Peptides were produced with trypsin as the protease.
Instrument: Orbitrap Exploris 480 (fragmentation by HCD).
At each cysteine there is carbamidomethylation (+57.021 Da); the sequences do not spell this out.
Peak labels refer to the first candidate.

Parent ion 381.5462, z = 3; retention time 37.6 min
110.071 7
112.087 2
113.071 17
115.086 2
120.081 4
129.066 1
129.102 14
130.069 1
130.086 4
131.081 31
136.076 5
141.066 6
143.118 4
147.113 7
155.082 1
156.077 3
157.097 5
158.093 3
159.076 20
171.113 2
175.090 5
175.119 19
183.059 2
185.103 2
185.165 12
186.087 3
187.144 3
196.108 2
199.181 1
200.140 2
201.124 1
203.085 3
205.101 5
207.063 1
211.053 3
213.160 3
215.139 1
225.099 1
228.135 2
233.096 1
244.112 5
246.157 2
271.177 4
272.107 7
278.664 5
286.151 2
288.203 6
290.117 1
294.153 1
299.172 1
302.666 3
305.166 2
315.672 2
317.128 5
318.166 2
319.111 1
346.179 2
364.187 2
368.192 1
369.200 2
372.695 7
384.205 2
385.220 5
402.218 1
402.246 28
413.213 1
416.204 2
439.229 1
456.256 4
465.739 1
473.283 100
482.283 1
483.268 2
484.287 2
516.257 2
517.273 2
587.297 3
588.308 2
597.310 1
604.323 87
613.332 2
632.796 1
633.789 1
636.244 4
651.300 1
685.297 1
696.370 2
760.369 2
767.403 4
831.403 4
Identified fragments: 129.102: y1-H2O | 185.165: a2 | 147.113: y1 | 110.071: H immonium | 130.086: y1-NH3 | 831.403: y7 | 767.403: y7-CH4SO | 213.160: b2 | 416.204: y7++ | 384.205: y7-CH4SO++ | 760.369: y6 | 696.370: y6-CH4SO | 613.332: y5 | 484.287: y4 | 465.739: y8++
Call: VIVAM[Oxidation]EHTVK
Probability: 90%
Theoretical neutral mass: 1141.6165 Da